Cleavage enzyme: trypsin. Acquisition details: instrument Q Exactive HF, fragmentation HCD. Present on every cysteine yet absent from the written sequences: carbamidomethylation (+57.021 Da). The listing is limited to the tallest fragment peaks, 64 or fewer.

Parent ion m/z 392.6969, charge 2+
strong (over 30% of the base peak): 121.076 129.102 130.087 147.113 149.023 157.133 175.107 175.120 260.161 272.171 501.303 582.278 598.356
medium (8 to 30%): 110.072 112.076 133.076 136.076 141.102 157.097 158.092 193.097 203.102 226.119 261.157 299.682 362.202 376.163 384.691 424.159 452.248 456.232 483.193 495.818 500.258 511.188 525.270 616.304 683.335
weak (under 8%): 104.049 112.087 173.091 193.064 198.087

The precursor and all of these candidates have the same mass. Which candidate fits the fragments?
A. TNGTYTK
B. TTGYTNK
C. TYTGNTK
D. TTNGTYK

The peptide is TTGYTNK (B).

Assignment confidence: 99%
Fragment ions: y1-H2O at 129.102, y1-NH3 at 130.087, immonium Y at 136.076, y1 at 147.113, a2 at 175.107, b2 at 203.102, y2 at 261.157, y3 at 362.202, y4 at 525.270, y6 at 683.335